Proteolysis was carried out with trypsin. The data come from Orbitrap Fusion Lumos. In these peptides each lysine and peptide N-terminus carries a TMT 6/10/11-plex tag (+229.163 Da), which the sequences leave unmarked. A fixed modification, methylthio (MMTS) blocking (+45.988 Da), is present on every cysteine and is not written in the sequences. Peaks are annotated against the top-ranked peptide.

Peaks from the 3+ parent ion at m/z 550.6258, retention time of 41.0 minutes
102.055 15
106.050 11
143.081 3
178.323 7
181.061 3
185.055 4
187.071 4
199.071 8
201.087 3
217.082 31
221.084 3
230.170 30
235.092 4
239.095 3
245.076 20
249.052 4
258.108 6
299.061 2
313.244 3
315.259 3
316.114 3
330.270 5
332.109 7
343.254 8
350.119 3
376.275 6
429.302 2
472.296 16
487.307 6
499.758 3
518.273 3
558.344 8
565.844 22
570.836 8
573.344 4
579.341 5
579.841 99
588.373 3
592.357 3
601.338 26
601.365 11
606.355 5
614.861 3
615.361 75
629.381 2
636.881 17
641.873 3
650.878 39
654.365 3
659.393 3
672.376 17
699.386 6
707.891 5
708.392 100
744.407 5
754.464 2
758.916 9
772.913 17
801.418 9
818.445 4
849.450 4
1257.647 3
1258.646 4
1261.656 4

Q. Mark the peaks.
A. 708.39: b9++; 579.84: b6++; 615.36: b7++; 650.88: b8++; 217.08: y2-H2O; 230.17: whole tag; 601.34: b3; 245.08: internal DE; 672.38: b4; 772.91: b10++; 472.30: b2; 102.06: Imm-E; 106.05: y1; 801.42: b5; 343.25: b1; 570.84: b6-H2O++; 558.34: internal AEK; 332.11: y3-H2O; 258.11: internal AAD; 487.31: internal EK; 699.39: b9-H2O++; 606.36: b7-H2O++; 849.45: y6; 187.07: internal AD; 573.34: a3; 235.09: y2; 315.26: a1; 143.08: internal AA; 201.09: internal EA; 641.87: b8-H2O++; 350.12: y3; 654.37: b4-H2O; 316.11: internal ADE; 429.30: internal KA; 629.38: internal AEKA

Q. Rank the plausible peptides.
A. LEEAEKAADES (prob. 0.99)

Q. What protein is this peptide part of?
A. Tropomyosin beta chain (Tpm2, P58774), residues 113 to 123; it is shared, with other genes numbering 4.